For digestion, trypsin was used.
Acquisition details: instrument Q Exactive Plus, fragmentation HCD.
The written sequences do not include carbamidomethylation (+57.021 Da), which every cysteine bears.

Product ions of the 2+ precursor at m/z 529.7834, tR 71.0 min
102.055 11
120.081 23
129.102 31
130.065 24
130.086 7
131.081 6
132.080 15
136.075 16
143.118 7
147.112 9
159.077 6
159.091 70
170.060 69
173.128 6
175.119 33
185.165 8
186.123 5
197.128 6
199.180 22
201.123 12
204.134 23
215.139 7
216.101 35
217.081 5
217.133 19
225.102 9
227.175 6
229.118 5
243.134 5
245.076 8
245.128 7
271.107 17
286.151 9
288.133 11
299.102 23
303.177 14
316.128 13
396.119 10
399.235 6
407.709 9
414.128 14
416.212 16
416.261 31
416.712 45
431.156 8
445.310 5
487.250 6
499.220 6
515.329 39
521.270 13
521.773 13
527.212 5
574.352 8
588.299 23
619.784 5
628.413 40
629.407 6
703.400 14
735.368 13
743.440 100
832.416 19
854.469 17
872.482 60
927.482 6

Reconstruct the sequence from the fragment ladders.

Precursor m/z 529.7834 at 2+ works out to 1057.552 Da neutral mass.

We read the y series from the C-terminus, starting from water plus a proton (19.018):
y1 175.119: +156.101 = R
y2 303.177: +128.058 = Q
y3 416.261: +113.084 = L/I
y4 515.329: +99.068 = V
y5 628.413: +113.084 = L/I
y6 743.440: +115.027 = D
y7 872.482: +129.042 = E
Delta mass, final y ion to intact peptide (MH+): 186.08 = W

b ladder from the N-terminus, baseline proton = 1.007:
b2 316.128: +315.121 = a gap (could be E + W, in either order)
b3 431.156: +115.028 = D

The peptide assignment is WEDLVLQR, for which the calculated mass is 1057.556 Da. The masses do not tell L from I, so that choice is not read from the ladders.

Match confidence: almost certain
Fragment matches: 743.440 (y6), 159.091 (immonium W), 872.482 (y7), 628.413 (y5), 515.329 (y4), 175.119 (y1), 416.261 (y3), 854.469 (y7-18), 303.177 (y2), 521.773 (parent-17^2 iso1), 316.128 (b2), 521.270 (parent-17^2), 201.123 (internal DL-28), 102.055 (immonium E), 288.133 (a2), 286.151 (y2-17), 245.076 (internal ED), 431.156 (b3), 399.235 (y3-17), 217.081 (internal ED-28), 229.118 (internal DL)